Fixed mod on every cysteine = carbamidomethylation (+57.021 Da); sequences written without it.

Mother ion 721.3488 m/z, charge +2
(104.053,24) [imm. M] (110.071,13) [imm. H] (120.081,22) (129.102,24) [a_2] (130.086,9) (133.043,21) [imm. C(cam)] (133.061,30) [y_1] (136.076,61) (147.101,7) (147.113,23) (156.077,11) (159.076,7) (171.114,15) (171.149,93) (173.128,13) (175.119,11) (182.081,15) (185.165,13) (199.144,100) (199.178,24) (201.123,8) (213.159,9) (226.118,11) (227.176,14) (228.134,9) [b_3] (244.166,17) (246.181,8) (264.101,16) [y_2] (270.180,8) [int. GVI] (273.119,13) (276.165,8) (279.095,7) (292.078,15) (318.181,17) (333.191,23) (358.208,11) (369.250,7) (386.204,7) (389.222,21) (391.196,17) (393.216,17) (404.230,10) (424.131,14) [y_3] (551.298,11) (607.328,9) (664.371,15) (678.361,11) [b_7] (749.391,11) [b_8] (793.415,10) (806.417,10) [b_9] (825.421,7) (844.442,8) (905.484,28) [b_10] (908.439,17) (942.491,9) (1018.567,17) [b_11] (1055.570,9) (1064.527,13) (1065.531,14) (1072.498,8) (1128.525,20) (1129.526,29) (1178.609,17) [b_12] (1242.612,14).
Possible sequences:
1. GVAELHAAGVICMN: near certain, 99%
Elemental formula: C60H100N18O19S2; Precursor mass error: -1.6 ppm; Share of listed intensity explained: 23%; Backbone bonds with an ion: 8 of 13; Neutral mass: 1440.683 Da; Order taken from the database: G1-A3, E4-A7

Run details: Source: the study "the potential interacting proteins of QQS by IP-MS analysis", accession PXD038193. Sample source (organism): Arabidopsis thaliana. The protein sample was treated with trypsin for digestion. Fragmentation by HCD; spectra measured on LTQ.